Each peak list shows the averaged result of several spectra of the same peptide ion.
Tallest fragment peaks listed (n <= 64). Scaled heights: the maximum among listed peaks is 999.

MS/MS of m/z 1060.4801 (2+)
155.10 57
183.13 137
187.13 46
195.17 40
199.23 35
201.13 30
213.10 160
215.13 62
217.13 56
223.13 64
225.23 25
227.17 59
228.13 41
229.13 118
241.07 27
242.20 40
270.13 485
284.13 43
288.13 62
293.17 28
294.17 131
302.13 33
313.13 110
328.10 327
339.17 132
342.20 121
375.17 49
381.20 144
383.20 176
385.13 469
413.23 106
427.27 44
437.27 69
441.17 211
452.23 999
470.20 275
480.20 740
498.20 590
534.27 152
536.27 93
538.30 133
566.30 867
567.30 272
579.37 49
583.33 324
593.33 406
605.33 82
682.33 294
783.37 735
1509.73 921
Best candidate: GPDDLLLGMFYDTDDASFK
Reliability: 99%
PTMs: none; Formula: C95H138N20O33S; Calculated monoisotopic mass: 2118.9456 Da; Explained intensity: 65%; Source protein: CD302 antigen (Cd302, Q5FVR3); Protein positions: 83-101; Species: Rattus norvegicus; Residues whose order the peaks leave open: G1-P2, L7-D12, F18-K19
What each peak is:
155.10 → b2
242.20 → a3
270.13 → b3
294.17 → y2
381.20 → y3
385.13 → b4
452.23 → y4
470.20 → a5
480.20 → b5-H2O
498.20 → b5
567.30 → y5
583.33 → a6
593.33 → b6-H2O
682.33 → y6
783.37 → y7
1509.73 → y13

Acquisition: This one is from Rattus norvegicus. Peptides were fragmented with CID. Fragment m/z values are accurate only to about 0.5.